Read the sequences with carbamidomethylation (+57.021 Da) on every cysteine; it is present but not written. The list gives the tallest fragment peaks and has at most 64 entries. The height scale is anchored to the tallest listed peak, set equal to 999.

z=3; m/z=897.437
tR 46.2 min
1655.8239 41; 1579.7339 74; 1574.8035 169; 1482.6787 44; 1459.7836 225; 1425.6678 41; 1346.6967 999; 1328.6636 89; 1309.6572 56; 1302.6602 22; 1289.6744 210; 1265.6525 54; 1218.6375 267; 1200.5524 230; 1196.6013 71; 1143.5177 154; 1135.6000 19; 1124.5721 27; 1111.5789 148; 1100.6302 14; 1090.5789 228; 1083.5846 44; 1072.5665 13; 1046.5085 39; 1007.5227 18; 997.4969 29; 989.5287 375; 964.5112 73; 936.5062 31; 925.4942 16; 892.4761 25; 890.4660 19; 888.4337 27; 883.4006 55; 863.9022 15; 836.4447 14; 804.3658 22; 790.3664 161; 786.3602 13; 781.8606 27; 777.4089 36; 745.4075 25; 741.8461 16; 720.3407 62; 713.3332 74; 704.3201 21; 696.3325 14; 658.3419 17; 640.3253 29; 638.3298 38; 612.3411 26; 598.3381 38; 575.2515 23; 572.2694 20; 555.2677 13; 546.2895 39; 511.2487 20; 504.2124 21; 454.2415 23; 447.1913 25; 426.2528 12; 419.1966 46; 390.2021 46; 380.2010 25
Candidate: WPLGWPLGGFPGPQGPYYCAVGADK, high
Modified residues: only the fixed ones | Monoisotopic mass: 2689.2788 Da | Share of listed intensity explained: 29% | Precursor neutral mass: 2689.289 Da | Order taken from the database: W1-G4, P6-G9, P13-Q14, P16-Y17, C19-V21, G22-K25
Annotated peaks: 1200.5524 (y11+); 790.3664 (y15++); 1143.5177 (y10+); 1111.5789 (b10+); 1579.7339 (y15+); 713.3332 (y13++); 964.5112 (b9+); 720.3407 (y7+); 883.4006 (y8+); 1265.6525 (b12+); 390.2021 (y4+); 1083.5846 (a10+); 1482.6787 (y14+); 1425.6678 (y13+); 640.3253 (b5+); 781.8606 (y15-NH3++); 454.2415 (b4+); 704.3201 (y13-H2O++); 572.2694 (y10++); 741.8461 (y14++); 863.9022 (y16++); 426.2528 (a4+)

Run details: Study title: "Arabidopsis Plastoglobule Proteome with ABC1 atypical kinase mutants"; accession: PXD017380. The sample analysed here came from Arabidopsis thaliana. Recorded for this sample: strain: Col-0; time: 2.5 weeks growth; medium: soil, 16 hour photoperiod. Digestion enzyme: trypsin. The data come from Q Exactive.